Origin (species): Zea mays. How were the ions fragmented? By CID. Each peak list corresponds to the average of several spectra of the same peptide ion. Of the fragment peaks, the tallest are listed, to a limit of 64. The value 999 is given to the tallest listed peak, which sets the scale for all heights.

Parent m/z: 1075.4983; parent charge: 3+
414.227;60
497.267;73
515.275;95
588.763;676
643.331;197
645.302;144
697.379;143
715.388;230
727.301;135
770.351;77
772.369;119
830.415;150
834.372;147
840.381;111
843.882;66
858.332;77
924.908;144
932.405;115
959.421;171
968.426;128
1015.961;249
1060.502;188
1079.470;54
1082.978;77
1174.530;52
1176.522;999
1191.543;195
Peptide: VNSLTSIDTEMPFSYYSLPFC(+57.02)EPQDGVK (90%)
Chemical formula: C144H214N32O48S2
Calculated mass: 3223.4730 Da
Share of listed intensity explained: 74%
Bonds covered: 13 of 27
Order taken from the database: V1-L4, S6-I7, T9-E10, P12-Y15, Y16-S17, P23-K28
Interpreted peaks: b4 = 414.227, b5-H2O = 497.267, b5 = 515.275, y10++ = 588.763, y6 = 643.331, y11++ = 645.302, b7-H2O = 697.379, b7 = 715.388, y13++ = 770.351, y7 = 772.369, b8 = 830.415, y8 = 932.405, b10 = 1060.502, y9 = 1079.470, y18++ = 1082.978, y10 = 1176.522, b11 = 1191.543